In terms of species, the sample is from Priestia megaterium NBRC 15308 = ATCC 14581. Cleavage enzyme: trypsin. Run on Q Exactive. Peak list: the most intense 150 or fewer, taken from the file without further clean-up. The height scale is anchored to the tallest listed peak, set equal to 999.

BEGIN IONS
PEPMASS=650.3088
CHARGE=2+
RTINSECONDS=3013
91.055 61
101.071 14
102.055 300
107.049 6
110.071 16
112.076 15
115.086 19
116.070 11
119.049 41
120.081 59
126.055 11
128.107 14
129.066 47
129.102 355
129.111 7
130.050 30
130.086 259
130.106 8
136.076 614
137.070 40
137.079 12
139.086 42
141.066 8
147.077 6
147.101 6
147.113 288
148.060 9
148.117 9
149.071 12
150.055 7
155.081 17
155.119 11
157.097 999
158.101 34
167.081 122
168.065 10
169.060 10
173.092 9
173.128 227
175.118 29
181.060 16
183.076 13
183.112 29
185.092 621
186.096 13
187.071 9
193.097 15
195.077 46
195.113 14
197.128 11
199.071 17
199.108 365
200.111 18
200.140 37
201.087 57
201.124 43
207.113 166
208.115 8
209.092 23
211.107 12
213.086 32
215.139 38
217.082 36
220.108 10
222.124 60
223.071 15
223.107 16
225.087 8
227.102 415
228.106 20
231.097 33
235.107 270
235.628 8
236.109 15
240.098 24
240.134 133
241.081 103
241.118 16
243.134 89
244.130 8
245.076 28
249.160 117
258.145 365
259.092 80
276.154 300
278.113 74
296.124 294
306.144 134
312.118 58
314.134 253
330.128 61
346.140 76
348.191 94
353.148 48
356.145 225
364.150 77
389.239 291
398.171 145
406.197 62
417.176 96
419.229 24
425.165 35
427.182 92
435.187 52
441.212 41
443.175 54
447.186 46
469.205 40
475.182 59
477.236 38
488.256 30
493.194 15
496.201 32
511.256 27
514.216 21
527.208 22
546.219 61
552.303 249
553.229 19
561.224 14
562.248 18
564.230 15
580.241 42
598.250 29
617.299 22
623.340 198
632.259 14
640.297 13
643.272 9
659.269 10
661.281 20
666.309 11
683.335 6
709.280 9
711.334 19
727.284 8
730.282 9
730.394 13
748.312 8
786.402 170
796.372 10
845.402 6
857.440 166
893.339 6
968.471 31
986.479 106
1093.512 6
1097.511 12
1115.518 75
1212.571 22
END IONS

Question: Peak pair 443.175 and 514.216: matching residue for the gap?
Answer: With a residue mass of 71.037, alanine (A) matches the gap of 71.041.

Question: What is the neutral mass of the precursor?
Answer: 1298.603 Da; that is (m/z − 1.00728) times 2.

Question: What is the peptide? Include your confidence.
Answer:
* SPEEAYAYLEK (0.99)

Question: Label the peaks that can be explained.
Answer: 147.113 y1, 276.154 y2, 389.239 y3, 552.303 y4, 623.340 y5, 786.402 y6, 857.440 y7, 986.479 y8, 1115.518 y9, 1212.571 y10, 185.092 b2, 314.134 b3, 443.175 b4, 514.216 b5, 748.312 b7, 129.102 y1-H2O, 130.086 y1-NH3, 258.145 y2-H2O, 968.471 y8-H2O, 1097.511 y9-H2O, 167.081 b2-H2O, 296.124 b3-H2O, 425.165 b4-H2O, 496.201 b5-H2O, 659.269 b6-H2O, 157.097 a2, 173.092 int EA-CO, 183.076 int EA-H2O, 199.108 int PE-CO, 201.087 int EA, 207.113 int AY-CO, 209.092 int PE-H2O, 215.139 int LE-CO, 227.102 int PE, 231.097 int EE-CO, 235.107 int AY, 241.081 int EE-H2O, 243.134 int LE, 259.092 int EE, 306.144 int AYA, 312.118 int EEA-H2O, 330.128 int EEA, 346.140 int EAY-H2O, 348.191 int AYL, 356.145 int PEE, 364.150 int EAY, 398.171 int YAY, 406.197 int YLE, 427.182 int PEEA, 435.187 int EAYA, 469.205 int AYAY, 477.236 int AYLE, 493.194 int EEAY, 511.256 int YAYL, 661.281 int PEEAYA, 102.055 Imm-E, 136.076 Imm-Y, 137.079 Imm-Y isotope, 148.117 y1 isotope, 158.101 a2 isotope, 186.096 b2 isotope, 200.111 int PE-CO isotope, 208.115 int AY-CO isotope, 228.106 int PE isotope, 236.109 int AY isotope